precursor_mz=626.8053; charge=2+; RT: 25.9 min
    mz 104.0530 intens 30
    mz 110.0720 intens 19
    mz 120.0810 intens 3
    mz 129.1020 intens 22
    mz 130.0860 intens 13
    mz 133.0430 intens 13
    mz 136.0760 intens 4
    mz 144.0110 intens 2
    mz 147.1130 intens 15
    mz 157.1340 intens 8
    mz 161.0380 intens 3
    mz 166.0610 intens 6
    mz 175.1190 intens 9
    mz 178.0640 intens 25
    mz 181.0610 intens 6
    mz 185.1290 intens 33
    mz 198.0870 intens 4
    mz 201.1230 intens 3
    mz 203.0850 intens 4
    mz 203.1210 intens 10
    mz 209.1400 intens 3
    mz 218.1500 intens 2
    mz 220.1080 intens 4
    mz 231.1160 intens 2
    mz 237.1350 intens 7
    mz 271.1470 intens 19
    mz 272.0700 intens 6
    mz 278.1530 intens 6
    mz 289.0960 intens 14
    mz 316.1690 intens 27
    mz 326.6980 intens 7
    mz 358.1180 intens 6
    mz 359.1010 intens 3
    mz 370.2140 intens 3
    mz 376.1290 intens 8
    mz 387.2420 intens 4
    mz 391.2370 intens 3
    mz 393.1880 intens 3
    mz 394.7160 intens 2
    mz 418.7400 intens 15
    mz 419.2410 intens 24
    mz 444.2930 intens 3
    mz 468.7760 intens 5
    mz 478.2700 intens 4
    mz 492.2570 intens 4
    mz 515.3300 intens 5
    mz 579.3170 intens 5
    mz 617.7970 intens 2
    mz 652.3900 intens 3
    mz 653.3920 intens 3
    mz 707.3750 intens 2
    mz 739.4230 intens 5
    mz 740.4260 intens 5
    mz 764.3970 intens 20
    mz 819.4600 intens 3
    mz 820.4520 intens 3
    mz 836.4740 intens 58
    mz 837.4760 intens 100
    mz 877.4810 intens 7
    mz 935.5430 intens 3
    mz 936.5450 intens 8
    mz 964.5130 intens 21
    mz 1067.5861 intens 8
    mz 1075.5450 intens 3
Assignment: C(cam)QSLGQTSLMK, probability 99%
Modifications: carbamidomethylation on C1
Chemical formula: C50H89N15O18S2
Theoretical neutral mass: 1251.5951 Da
Intensity explained: 30%
Bonds covered: 9 of 10
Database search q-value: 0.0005
Measured neutral mass: 1251.596 Da
Annotation: imm. M = 104.0530, y1-H2O = 129.1020, y1-NH3 = 130.0860, a1 = 133.0430, y1 = 147.1130, b2-NH3 = 272.0700, y2 = 278.1530, b2 = 289.0960, b3-H2O = 358.1180, b3-NH3 = 359.1010, b3 = 376.1290, y3 = 391.2370, y4 = 478.2700, y5 = 579.3170, p-H2O++ = 617.7970, y6 = 707.3750, y7 = 764.3970, y8 = 877.4810, y9 = 964.5130, y10-NH3 = 1075.5450

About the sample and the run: Cleavage enzyme: trypsin. The instrument was Q Exactive HF-X.